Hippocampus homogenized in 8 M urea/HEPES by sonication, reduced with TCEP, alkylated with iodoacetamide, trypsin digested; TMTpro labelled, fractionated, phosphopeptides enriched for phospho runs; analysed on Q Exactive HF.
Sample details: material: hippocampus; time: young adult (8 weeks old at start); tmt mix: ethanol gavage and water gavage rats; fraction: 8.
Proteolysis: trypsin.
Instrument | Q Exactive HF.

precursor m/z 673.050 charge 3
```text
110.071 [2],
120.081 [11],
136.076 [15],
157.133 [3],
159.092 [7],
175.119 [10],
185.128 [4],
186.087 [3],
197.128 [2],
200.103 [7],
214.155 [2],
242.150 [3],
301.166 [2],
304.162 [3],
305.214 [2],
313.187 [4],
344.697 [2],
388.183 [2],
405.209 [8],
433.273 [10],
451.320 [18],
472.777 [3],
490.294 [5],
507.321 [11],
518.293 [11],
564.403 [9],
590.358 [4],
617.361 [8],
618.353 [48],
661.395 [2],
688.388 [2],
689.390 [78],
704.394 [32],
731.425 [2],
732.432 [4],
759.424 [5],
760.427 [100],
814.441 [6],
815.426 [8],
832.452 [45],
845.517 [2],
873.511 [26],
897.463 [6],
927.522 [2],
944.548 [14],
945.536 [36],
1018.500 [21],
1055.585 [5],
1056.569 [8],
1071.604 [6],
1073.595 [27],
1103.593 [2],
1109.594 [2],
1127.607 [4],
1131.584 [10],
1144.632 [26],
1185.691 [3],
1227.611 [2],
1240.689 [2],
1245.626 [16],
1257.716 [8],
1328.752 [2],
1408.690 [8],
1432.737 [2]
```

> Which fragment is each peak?
| m/z | ion |
|---|---|
| 175.119 | y1 |
| 304.162 | y2 |
| 405.209 | y3 |
| 518.293 | y4 |
| 617.361 | y5 |
| 704.394 | y6 |
| 832.452 | y7 |
| 945.536 | y8 |
| 1073.595 | y9 |
| 1144.632 | y10 |
| 1257.716 | y11 |
| 1328.752 | y12 |
| 433.273 | b1 |
| 490.294 | b2 |
| 618.353 | b3 |
| 689.390 | b4 |
| 760.427 | b5 |
| 873.511 | b6 |
| 944.548 | b7 |
| 1185.691 | b9 |
| 388.183 | y3-NH3 |
| 814.441 | y7-H2O |
| 815.426 | y7-NH3 |
| 1056.569 | y9-NH3 |
| 1127.607 | y10-NH3 |
| 1240.689 | y11-NH3 |
| 927.522 | b7-NH3 |
| 1055.585 | b8-NH3 |
| 590.358 | a3 |
| 661.395 | a4 |
| 732.432 | a5 |
| 845.517 | a6 |
| 157.133 | int(AL-CO) |
| 185.128 | int(AL) |
| 186.087 | int(GQ) |
| 200.103 | int(QA) |
| 214.155 | int(QL-CO) |
| 242.150 | int(QL) |
| 313.187 | int(LAQ) |
| 305.214 | cleaved tag |

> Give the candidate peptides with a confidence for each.
#1 (+304.21)-QGQAALAQLQSVLTER (confident)

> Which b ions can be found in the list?
b1, b2, b3, b4, b5, b6, b7 and b9.

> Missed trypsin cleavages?
Count: 0.

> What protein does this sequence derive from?
Tubulin-specific chaperone C (Tbcc, M0R7S2), residues 111 to 126.